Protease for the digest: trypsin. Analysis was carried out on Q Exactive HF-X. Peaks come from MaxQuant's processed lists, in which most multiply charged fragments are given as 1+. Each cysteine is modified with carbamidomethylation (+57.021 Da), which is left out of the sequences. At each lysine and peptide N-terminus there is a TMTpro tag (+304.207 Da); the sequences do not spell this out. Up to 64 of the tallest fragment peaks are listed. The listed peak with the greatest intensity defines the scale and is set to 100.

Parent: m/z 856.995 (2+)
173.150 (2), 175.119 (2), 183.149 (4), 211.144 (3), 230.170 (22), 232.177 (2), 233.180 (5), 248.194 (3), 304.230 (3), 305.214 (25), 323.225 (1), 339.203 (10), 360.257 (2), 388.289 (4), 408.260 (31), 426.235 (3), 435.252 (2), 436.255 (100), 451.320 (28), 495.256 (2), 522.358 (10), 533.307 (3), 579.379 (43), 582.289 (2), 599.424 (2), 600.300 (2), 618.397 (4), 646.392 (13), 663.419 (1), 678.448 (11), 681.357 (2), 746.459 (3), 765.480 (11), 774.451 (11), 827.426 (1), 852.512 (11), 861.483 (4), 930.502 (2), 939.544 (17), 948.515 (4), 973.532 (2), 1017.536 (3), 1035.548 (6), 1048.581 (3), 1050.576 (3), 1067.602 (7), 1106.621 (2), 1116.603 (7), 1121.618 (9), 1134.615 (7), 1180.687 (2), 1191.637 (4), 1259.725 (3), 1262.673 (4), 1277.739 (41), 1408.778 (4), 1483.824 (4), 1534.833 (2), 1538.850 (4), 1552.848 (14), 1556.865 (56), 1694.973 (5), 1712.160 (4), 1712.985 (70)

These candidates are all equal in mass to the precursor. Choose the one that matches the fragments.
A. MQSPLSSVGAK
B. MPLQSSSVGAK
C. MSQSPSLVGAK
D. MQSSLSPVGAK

Best fit: B
How many b and y ions does each candidate match? 14 for A, 20 for B, 10 for C and 10 for D.

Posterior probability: 99%
Labelled peaks:
ion	m/z
internal PL-CO	183.149
internal PL	211.144
cleaved tag	305.214
internal PLQ	339.203
a1	408.260
internal PLQS	426.235
b1	436.255
y1	451.320
y2	522.358
b2	533.307
y3	579.379
internal PLQSSS	600.300
a3	618.397
b3	646.392
y4	678.448
a4	746.459
y5	765.480
b4	774.451
y6	852.512
b5	861.483
b6-H2O	930.502
y7	939.544
b6	948.515
b7-H2O	1017.536
b7	1035.548
y8-NH3	1050.576
y8	1067.602
a8	1106.621
b8-H2O	1116.603
b8	1134.615
y9	1180.687
b9	1191.637
y10-H2O	1259.725
b10	1262.673
y10	1277.739
p	1712.985